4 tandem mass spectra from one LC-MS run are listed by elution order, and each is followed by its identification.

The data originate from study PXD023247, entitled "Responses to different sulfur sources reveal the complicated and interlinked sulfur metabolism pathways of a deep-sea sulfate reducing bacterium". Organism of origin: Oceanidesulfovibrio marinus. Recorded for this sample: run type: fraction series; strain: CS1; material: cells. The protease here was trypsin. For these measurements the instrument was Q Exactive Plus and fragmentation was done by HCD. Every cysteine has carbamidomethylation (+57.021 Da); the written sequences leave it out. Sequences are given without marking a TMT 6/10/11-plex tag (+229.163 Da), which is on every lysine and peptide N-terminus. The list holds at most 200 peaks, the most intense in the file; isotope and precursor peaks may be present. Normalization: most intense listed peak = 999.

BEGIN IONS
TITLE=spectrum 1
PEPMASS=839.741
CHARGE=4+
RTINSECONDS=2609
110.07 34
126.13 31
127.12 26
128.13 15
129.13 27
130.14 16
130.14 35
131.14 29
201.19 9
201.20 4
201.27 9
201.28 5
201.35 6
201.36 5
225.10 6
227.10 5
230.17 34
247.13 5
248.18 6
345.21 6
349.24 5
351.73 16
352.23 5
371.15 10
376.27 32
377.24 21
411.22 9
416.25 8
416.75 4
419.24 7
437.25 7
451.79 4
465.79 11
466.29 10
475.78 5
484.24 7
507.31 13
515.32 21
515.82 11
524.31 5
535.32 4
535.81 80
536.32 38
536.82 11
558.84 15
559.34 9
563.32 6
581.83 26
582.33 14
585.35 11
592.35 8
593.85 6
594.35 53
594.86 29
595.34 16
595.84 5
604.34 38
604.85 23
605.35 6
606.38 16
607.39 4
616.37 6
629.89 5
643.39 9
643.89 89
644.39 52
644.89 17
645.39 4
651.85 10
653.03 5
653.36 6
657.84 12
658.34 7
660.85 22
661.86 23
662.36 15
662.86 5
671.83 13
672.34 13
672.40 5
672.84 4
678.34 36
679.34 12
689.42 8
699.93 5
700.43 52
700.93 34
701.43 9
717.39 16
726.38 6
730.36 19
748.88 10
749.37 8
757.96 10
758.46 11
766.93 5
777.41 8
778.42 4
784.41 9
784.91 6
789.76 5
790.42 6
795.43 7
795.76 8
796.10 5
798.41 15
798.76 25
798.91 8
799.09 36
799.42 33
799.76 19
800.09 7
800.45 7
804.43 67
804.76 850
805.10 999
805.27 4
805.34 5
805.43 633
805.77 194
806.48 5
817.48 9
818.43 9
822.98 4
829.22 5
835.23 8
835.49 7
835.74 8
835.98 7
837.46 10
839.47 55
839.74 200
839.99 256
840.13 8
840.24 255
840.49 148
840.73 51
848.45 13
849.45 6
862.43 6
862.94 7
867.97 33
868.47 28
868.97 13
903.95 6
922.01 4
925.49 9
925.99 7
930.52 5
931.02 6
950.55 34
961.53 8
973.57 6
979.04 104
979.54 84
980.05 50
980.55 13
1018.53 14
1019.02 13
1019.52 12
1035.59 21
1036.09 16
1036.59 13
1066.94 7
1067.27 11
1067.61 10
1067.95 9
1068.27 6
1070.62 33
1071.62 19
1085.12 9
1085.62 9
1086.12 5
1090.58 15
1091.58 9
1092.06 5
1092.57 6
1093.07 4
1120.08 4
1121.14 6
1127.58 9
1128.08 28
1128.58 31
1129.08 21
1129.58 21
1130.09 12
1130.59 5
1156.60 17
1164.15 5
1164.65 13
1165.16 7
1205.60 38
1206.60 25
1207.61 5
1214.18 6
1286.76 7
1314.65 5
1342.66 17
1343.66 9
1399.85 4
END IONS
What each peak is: reporter ion 126.13, reporter ion 127.12, reporter ion 128.13, reporter ion 129.13, reporter ion 130.14, reporter ion 130.14, reporter ion 131.14, tag ion 230.17, b2^2+ 351.73, b2^2+ M+1 352.23, y1 376.27, b3^2+ 416.25, b3^2+ M+1 416.75, b4^2+ 465.79, b4^2+ M+1 466.29, b5^2+ 515.32, b5^2+ M+1 515.82, b6^2+ 558.84, b6^2+ M+1 559.34, b7-H2O^2+ 585.35, y3 592.35, b7^2+ 594.35, b7^2+ M+1 594.86, b8^2+ 643.89, b8^2+ M+1 644.39, b8^2+ M+2 644.89, b8^2+ M+3 645.39, y15^3+ 653.03, y15^3+ M+1 653.36, b9^2+ 700.43, b9^2+ M+1 700.93, b9^2+ M+2 701.43, y11^2+ 757.96, y11^2+ M+1 758.46, y5 806.48, precursor-H2O^4+ 835.23, precursor-NH3^4+ 835.49, precursor-NH3^4+ M+1 835.74, precursor-NH3^4+ M+2 835.98, precursor^4+ 839.74, precursor^4+ M+1 839.99, precursor^4+ M+2 840.24, precursor^4+ M+3 840.49, y14^2+ 930.52, y14^2+ M+1 931.02, y15^2+ 979.04, y15^2+ M+1 979.54, y15^2+ M+2 980.05, y15^2+ M+3 980.55, y16^2+ 1035.59, y16^2+ M+1 1036.09, y16^2+ M+2 1036.59, y17^2+ 1085.12, y17^2+ M+1 1085.62, y17^2+ M+2 1086.12, y19^2+ 1164.15, y19^2+ M+1 1164.65, y19^2+ M+2 1165.16, b8 1286.76, b9 1399.85
Sequence: KDEVVSAVIPSEETRPQILTISEK
Est. probability: 0.90
Alternative assignments: none

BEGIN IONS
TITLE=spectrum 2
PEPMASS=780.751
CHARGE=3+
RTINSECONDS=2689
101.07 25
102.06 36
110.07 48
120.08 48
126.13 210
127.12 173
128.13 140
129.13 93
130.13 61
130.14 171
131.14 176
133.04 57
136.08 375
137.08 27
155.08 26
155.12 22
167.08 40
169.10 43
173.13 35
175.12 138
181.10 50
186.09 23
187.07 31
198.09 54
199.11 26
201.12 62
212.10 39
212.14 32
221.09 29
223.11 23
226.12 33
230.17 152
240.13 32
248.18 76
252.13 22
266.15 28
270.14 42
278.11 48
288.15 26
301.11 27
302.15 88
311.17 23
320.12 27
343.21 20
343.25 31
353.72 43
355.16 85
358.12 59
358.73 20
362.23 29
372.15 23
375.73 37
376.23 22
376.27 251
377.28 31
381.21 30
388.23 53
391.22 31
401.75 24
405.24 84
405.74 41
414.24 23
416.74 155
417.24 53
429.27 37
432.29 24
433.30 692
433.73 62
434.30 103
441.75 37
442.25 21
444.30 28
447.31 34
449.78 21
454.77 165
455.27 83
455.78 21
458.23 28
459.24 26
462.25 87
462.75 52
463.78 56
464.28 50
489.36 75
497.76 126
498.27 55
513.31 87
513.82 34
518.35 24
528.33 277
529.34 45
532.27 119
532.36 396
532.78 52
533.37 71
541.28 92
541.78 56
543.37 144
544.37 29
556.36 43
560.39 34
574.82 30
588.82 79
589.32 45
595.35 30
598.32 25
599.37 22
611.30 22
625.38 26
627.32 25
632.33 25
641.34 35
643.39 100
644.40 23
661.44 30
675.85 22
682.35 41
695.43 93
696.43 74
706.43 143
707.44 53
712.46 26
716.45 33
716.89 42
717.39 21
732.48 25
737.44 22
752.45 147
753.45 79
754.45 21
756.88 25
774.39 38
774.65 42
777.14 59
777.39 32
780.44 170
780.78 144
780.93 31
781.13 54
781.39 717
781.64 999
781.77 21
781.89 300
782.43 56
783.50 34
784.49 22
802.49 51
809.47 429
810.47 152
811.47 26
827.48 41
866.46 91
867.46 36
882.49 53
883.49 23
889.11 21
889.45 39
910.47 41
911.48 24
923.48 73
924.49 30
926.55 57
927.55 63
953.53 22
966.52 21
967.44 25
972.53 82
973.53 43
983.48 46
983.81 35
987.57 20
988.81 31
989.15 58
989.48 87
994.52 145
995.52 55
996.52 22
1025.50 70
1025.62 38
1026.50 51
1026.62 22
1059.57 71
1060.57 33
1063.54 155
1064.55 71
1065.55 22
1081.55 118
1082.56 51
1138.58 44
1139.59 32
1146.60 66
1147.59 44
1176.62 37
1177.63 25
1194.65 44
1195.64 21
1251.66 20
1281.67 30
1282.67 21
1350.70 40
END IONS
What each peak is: reporter ion 126.13, reporter ion 127.12, reporter ion 128.13, reporter ion 129.13, reporter ion 130.13, reporter ion 130.14, reporter ion 131.14, immonium C(cam) 133.04, immonium Y 136.08, immonium Y M+1 137.08, TV-CO internal 173.13, TV internal 201.12, YG internal 221.09, tag ion 230.17, SLS-H2O internal 270.14, YGG internal 278.11, SLS internal 288.15, b1 343.25, y1 376.27, y1 M+1 377.28, y6^2+ 405.24, y6^2+ M+1 405.74, y2 433.30, y2 M+1 434.30, b2 444.30, y3 532.36, y3 M+1 533.37, b3 543.37, b3 M+1 544.37, y4 695.43, y4 M+1 696.43, b4 706.43, b4 M+1 707.44, y5 752.45, y5 M+1 753.45, y5 M+2 754.45, y6 809.47, y6 M+1 810.47, y6 M+2 811.47, b5 866.46, b5 M+1 867.46, b6 923.48, b6 M+1 924.49, a7 966.52, y7 972.53, y7 M+1 973.53, b7 994.52, b7 M+1 995.52, b7 M+2 996.52, y8 1059.57, y8 M+1 1060.57, b8-H2O 1063.54, b8-H2O M+1 1064.55, b8-H2O M+2 1065.55, b8 1081.55, b8 M+1 1082.56, y9 1146.60, b9-H2O 1176.62, b9-H2O M+1 1177.63, b9 1194.65, b10 1281.67, b10 M+1 1282.67, b11-H2O 1350.70
Sequence: ITVYCGASLSSYGGYVGK
Est. probability: 0.99
Alternative assignments: none
Likely also present: TGLTTVGQAGQDIGM[Oxidation]PSESPTIATALK (4+, m/z 780.42): y2 489.36, y3 560.39, y4 661.44, y5 732.48, b6 802.49, b8 987.57

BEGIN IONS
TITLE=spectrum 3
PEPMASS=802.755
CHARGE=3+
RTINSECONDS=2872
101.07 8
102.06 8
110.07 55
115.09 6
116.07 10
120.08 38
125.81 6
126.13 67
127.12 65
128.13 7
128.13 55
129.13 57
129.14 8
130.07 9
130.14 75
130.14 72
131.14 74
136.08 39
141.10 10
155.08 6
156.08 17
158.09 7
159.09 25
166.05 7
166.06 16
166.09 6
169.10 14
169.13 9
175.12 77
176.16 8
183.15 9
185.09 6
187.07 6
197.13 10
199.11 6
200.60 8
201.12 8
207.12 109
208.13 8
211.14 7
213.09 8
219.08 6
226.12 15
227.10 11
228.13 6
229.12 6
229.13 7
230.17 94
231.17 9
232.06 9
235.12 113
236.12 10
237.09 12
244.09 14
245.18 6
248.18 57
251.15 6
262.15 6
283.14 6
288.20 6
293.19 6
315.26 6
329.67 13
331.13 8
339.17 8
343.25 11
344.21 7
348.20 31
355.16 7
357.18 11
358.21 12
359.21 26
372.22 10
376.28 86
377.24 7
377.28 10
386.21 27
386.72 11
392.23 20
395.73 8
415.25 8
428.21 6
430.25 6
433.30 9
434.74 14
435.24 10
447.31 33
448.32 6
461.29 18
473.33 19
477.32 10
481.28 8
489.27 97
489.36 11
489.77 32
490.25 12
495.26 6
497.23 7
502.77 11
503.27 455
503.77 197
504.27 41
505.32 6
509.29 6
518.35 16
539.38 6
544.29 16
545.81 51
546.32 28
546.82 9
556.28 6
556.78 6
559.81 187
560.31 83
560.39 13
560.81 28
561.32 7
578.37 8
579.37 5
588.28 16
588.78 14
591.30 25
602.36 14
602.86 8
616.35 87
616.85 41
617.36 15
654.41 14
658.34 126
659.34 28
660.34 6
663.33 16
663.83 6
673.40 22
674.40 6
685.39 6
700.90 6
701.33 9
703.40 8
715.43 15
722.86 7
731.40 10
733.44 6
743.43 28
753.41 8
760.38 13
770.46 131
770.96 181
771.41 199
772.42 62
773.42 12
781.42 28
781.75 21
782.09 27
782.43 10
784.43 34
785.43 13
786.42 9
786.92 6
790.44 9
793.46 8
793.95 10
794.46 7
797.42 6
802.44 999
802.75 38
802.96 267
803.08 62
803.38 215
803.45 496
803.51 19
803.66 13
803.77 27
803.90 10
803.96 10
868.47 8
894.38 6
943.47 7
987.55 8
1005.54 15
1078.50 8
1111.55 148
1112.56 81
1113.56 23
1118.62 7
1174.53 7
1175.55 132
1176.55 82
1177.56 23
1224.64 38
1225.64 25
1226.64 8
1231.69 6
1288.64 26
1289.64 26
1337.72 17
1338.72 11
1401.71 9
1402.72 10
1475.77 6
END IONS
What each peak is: immonium Q 101.07, immonium E 102.06, immonium H 110.07, reporter ion 126.13, reporter ion 127.12, reporter ion 128.13, reporter ion 128.13, reporter ion 129.13, reporter ion 129.14, reporter ion 130.14, reporter ion 130.14, reporter ion 131.14, PA-CO internal 141.10, y1-NH3 158.09, immonium W 159.09, PA internal 169.10, y1 175.12, IP-CO internal 183.15, PH-CO internal 207.12, PH-CO internal M+1 208.13, IP internal 211.14, NI internal 228.13, tag ion 230.17, tag ion M+1 231.17, PH internal 235.12, PH internal M+1 236.12, EN internal 244.09, HL internal 251.15, ENI-H2O internal 339.17, b1 344.21, IPH internal 348.20, ENI internal 357.18, b2 415.25, AENI internal 428.21, IPHL internal 461.29, b7^2+ 503.27, b7^2+ M+1 503.77, b7^2+ M+2 504.27, b3 544.29, y9-CH4SO^2+ 556.28, y9-CH4SO^2+ M+1 556.78, b8^2+ 559.81, b8^2+ M+1 560.31, b8^2+ M+2 560.81, b8^2+ M+3 561.32, y9^2+ 588.28, y9^2+ M+1 588.78, b9^2+ 616.35, b9^2+ M+1 616.85, b9^2+ M+2 617.36, b4 658.34, b4 M+1 659.34, b4 M+2 660.34, y5-CH4SO 701.33, a5 743.43, b5-H2O 753.41, b5 771.41, b5 M+1 772.42, b5 M+2 773.42, precursor-CH4SO^3+ 781.42, precursor-CH4SO^3+ M+1 781.75, precursor-CH4SO^3+ M+2 782.09, precursor-CH4SO^3+ M+3 782.43, precursor^3+ 802.75, precursor^3+ M+1 803.08, b6 868.47, y6 894.38, b7 1005.54, y8 1078.50, y9-CH4SO 1111.55, y9-CH4SO M+1 1112.56, y9-CH4SO M+2 1113.56, b8 1118.62, y9 1175.55, y9 M+1 1176.55, y9 M+2 1177.56, y10-CH4SO 1224.64, y10-CH4SO M+1 1225.64, y10-CH4SO M+2 1226.64, b9 1231.69, y10 1288.64, y10 M+1 1289.64, y11-CH4SO 1337.72, y11-CH4SO M+1 1338.72, y11 1401.71, y11 M+1 1402.72
Sequence: NAENIPHLLPALEQM[Oxidation]WER
Est. probability: 0.99
Alternative assignments: none

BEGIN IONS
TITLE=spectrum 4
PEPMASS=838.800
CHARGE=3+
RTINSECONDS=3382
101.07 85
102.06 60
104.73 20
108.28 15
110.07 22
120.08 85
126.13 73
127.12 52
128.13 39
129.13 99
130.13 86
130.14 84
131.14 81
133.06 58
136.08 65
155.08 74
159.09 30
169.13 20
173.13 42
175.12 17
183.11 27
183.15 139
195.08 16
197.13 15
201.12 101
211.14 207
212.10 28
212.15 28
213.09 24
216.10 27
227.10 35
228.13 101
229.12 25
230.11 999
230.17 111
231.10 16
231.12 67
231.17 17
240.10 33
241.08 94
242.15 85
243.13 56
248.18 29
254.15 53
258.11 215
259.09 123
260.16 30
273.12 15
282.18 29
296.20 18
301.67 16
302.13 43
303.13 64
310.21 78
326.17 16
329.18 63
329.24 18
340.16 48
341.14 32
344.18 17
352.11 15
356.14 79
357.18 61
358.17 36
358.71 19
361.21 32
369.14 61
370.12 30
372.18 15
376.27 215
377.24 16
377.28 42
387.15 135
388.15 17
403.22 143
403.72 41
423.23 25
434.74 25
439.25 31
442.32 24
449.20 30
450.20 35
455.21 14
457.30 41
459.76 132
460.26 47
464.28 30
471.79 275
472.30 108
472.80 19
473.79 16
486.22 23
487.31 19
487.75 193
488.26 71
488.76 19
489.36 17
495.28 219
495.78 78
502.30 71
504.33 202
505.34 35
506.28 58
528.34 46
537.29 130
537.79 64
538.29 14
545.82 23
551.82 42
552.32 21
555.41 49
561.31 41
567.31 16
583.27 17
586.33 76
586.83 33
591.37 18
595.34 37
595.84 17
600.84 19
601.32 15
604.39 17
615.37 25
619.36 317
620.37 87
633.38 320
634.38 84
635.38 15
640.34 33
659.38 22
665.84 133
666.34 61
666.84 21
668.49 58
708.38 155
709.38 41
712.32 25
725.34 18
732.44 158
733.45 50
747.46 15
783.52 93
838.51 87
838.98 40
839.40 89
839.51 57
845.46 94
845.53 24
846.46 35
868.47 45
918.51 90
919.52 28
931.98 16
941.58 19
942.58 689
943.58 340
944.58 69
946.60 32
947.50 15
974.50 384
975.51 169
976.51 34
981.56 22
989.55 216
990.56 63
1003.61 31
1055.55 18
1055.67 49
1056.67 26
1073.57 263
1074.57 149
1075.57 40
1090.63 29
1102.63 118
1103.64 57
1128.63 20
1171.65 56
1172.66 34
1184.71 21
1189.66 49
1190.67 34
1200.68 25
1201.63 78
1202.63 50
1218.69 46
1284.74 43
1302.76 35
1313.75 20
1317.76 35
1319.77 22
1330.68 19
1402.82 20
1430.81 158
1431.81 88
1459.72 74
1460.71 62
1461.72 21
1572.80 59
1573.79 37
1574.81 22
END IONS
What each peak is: immonium Q 101.07, immonium E 102.06, immonium F 120.08, reporter ion 126.13, reporter ion 127.12, reporter ion 128.13, reporter ion 129.13, reporter ion 130.13, reporter ion 130.14, reporter ion 131.14, tag ion 230.17, tag ion M+1 231.17, PLV internal 310.21, PEE internal 356.14, EVQ internal 357.18, QEE-H2O internal 369.14, EEL internal 372.18, y1 376.27, b1 377.24, y1 M+1 377.28, QEE internal 387.15, QEE internal M+1 388.15, PLVE internal 439.25, PEEV internal 455.21, y6^2+ 471.79, y6^2+ M+1 472.30, y6^2+ M+2 472.80, EEVQ internal 486.22, y2-NH3 487.31, y2 504.33, y2 M+1 505.34, b2 506.28, y7^2+ 528.34, PLVEQ internal 567.31, PEEVQ internal 583.27, a3 591.37, y3-H2O 615.37, b3 619.36, b3 M+1 620.37, y3 633.38, y3 M+1 634.38, y3 M+2 635.38, PEEVQE internal 712.32, y4 732.44, y4 M+1 733.45, b5 845.46, y5 845.53, b5 M+1 846.46, y6 942.58, y6 M+1 943.58, y6 M+2 944.58, b6 974.50, b6 M+1 975.51, b6 M+2 976.51, b7-H2O 1055.55, y7 1055.67, y7 M+1 1056.67, b7 1073.57, b7 M+1 1074.57, b7 M+2 1075.57, y8 1184.71, b8 1201.63, b8 M+1 1202.63, y9 1313.75, b9 1330.68, b10 1459.72, b10 M+1 1460.71, b10 M+2 1461.72, b11 1572.80, b11 M+1 1573.79, b11 M+2 1574.81
Sequence: FELPEEVQEELPLVEQK
Est. probability: 0.99
Alternative assignments: none